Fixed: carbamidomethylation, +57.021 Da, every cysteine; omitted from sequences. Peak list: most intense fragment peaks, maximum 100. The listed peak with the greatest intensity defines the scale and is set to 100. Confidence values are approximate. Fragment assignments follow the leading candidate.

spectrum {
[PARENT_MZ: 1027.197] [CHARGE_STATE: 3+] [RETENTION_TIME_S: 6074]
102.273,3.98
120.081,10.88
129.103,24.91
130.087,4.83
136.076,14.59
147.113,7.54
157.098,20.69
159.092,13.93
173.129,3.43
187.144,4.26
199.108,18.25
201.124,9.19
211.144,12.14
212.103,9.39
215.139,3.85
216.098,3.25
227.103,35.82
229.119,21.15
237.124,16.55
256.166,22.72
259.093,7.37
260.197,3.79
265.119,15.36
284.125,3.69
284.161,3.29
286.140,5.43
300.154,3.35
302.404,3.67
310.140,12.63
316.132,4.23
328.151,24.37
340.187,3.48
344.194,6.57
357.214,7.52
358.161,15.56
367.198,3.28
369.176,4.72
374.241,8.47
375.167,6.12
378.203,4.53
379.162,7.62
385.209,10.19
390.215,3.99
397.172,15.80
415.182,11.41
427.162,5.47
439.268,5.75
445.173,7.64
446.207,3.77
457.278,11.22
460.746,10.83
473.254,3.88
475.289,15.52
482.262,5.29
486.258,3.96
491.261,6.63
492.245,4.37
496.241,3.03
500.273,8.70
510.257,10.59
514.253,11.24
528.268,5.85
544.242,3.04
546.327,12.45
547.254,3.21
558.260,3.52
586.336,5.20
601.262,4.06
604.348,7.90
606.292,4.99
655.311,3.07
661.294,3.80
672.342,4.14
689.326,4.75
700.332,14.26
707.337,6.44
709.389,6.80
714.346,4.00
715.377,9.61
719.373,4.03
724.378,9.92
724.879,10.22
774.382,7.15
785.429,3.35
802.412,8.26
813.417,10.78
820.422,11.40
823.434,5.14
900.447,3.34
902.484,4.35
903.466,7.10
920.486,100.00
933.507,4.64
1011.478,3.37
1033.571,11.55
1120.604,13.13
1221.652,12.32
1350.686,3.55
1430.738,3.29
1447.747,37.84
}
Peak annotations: 920.486 (y8) | 1447.747 (y13) | 227.103 (PE internal) | 129.103 (a2) | 328.151 (PET internal) | 256.166 (b3) | 229.119 (VE internal) | 157.098 (b2) | 199.108 (PE-CO internal) | 358.161 (VEE internal) | 475.289 (y4) | 136.076 (immonium Y) | 700.332 (b6) | 159.092 (immonium W) | 1120.604 (y10) | 310.140 (PET-H2O internal) | 546.327 (y5) | 1221.652 (y11) | 211.144 (LP internal) | 1033.571 (y9) | 415.182 (PETS internal) | 514.253 (b5) | 457.278 (y4-H2O) | 120.081 (immonium F) | 460.746 (y8++) | 813.417 (b7) | 724.879 (y13++ 13C) | 385.209 (b4) | 724.378 (y13++) | 715.377 (y13-H2O++) | 212.103 (PN internal) | 201.124 (LS internal) | 374.241 (y3) | 604.348 (FK(+114.04)TL internal) | 445.173 (EEW internal) | 147.113 (y1) | 357.214 (y3-NH3) | 259.093 (EE internal) | 903.466 (y8-NH3) | 709.389 (y6) | 491.261 (FK(+114.04)T internal) | 344.194 (K(+114.04)T internal) | 375.167 (PNY internal) | 528.268 (PETSL internal) | 427.162 (EEW-H2O internal) | 823.434 (y7) | 606.292 (SEFK(+114.04) internal) | 130.087 (y1-NH3) | 902.484 (y8-H2O) | 187.144 (TL-CO internal) | 316.132 (EW internal) | 390.215 (FK(+114.04) internal) | 486.258 (a5) | 473.254 (FK(+114.04)T-H2O internal) | 215.139 (TL internal) | 661.294 (PNYATN internal) | 260.197 (y2) | 446.207 (PNYA internal) | 1350.686 (y12) | 558.260 (EEWL internal) | 340.187 (LPE internal) | 173.129 (LS-CO internal) | 1011.478 (b9-H2O) | 900.447 (b8) | 367.198 (b4-H2O) | 216.098 (TN internal) | 547.254 (PNYAT internal) | 544.242 (VEEW internal) | 496.241 (b5-H2O)
Candidates, best first:
1) GVVEEWLSEFK(+114.04)TLPETSLPNYATNLK 0.99
Formula: C140H215N33O45
Calculated mass: 3078.5550 Da
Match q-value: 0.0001
Precursor neutral mass: 3078.569 Da

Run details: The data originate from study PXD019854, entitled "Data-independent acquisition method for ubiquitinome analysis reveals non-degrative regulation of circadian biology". Organism: Homo sapiens. Digest: trypsin. Fragmentation was carried out by HCD, with Q Exactive as the instrument.